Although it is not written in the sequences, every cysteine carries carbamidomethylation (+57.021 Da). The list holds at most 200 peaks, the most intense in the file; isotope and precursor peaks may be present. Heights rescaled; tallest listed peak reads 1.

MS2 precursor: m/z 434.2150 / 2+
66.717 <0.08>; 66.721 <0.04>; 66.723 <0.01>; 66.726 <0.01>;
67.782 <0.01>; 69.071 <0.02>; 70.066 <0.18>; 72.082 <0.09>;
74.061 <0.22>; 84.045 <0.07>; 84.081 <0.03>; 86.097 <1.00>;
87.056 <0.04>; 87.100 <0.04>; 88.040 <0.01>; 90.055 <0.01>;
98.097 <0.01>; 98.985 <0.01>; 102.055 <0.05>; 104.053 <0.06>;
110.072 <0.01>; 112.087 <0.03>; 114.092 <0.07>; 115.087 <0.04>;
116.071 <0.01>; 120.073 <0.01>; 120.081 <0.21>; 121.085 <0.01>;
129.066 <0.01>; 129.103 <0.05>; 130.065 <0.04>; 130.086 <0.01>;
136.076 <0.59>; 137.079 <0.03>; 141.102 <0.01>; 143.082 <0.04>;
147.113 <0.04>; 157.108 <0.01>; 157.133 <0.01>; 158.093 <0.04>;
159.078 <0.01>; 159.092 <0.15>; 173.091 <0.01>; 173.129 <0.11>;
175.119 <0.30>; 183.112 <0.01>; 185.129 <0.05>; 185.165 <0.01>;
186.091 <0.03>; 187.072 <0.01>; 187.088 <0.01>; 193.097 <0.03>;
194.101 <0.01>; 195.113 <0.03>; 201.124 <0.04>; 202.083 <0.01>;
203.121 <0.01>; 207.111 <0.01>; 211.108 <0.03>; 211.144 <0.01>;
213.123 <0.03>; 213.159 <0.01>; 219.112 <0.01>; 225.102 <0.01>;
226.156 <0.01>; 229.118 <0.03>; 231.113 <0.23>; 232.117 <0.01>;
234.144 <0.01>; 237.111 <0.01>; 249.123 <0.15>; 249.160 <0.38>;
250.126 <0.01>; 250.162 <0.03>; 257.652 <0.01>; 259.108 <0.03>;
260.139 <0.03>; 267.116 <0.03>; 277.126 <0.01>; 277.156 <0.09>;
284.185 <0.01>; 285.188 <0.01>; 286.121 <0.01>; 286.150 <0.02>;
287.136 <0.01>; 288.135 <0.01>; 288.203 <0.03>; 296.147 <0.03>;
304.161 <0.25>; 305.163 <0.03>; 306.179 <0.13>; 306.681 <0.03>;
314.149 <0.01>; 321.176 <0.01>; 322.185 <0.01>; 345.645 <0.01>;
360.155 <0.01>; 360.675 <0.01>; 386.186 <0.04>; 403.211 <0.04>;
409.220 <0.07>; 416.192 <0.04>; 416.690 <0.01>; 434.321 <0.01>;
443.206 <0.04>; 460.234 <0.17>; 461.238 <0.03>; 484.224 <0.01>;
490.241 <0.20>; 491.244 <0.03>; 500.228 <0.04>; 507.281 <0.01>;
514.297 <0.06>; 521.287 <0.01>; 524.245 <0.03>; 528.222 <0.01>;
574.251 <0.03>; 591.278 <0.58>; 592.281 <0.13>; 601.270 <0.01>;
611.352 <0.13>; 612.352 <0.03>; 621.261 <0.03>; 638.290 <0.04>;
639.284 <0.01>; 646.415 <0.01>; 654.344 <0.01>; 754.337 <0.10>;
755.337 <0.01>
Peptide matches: {"LYMGPMR": "99%"}
PTMs: none | Error: +1.4 ppm
Fragment matches:
* 86.097 = imm L/I
* 136.076 = imm Y
* 591.278 = y5
* 249.160 = a2
* 175.119 = y1
* 70.066 = imm P
* 460.234 = y4
* 592.281 = y5 isotope
* 754.337 = y6
* 277.156 = b2
* 104.053 = imm M
* 87.100 = imm L/I isotope
* 403.211 = y3
* 443.206 = y4-NH3
* 386.186 = y3-NH3
* 158.093 = y1-NH3
* 112.087 = imm R-NH3
* 574.251 = y5-NH3
* 250.162 = a2 isotope
* 461.238 = y4 isotope
* 137.079 = imm Y isotope
* 157.108 = y1-H2O
* 755.337 = y6 isotope
* 286.121 = internal MGP

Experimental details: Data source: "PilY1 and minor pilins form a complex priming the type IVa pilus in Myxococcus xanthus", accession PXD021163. The sample derives from Myxococcus xanthus DK 1622. Conditions of this sample: strain: DK1622 derivative. Digestion enzyme: trypsin. Acquisition was done on Q Exactive.